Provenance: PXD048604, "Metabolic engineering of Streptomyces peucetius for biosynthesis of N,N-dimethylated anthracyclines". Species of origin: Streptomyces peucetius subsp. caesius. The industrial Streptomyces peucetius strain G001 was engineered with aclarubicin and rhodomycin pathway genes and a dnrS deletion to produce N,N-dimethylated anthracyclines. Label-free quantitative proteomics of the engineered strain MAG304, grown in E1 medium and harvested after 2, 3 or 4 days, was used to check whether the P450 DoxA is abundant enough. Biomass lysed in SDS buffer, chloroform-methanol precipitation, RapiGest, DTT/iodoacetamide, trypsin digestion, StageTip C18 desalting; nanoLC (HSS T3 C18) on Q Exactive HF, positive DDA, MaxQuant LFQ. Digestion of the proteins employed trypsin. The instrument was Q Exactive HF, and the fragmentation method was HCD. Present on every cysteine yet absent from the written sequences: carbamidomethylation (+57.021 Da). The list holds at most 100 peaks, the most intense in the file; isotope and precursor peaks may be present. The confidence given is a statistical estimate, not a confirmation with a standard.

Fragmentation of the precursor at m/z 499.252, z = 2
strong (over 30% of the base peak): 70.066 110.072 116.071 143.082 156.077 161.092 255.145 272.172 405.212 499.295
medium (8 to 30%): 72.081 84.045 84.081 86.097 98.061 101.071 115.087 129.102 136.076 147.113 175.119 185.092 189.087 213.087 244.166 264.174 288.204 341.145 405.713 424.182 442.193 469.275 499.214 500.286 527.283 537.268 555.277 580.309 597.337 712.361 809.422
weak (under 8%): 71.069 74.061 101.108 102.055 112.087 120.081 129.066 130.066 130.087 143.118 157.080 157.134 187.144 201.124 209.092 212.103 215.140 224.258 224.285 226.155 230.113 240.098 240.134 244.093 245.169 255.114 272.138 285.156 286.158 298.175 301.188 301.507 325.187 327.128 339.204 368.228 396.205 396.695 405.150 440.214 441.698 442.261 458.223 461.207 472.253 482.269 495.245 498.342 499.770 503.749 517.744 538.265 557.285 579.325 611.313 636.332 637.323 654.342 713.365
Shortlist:
1. STPDQTIVH (firm, 99%)
Modified residues: none; Calculated monoisotopic mass: 996.4876 Da; Explained intensity: 54%; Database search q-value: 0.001; From protein: TerD family protein (OGH68_16525, A0ABY6IAE5); Protein positions: 67-75; Cleavage: one end was not made by the enzyme; Order not shown by the fragments: S1-T2
Assignments: imm P at 70.066, y1 at 156.077, y7++ at 405.212, imm H at 110.072, a2 at 161.092, y2 at 255.145, b2 at 189.087, imm L/I at 86.097, int PD at 213.087, y6 at 712.361, int PDQ at 341.145, imm V at 72.081, y7++ isotope at 405.713, int PD-CO at 185.092, int TPDQ at 442.193, int PDQTI at 555.277, y5-NH3 at 580.309, imm Q at 101.071, y5 at 597.337, y7 at 809.422, imm Q-NH3 at 84.045, y4 at 469.275, int PDQTIV at 654.342, imm T at 74.061, y6 isotope at 713.365, y3 at 368.228, int QT at 230.113, y7-NH3++ at 396.695, y5-H2O at 579.325, y7-H2O++ at 396.205, int TI at 215.140, int QT-H2O at 212.103, y1 isotope at 157.080, int DQ at 244.093, int DQTI at 458.223, int TI-CO at 187.144, imm P isotope at 71.069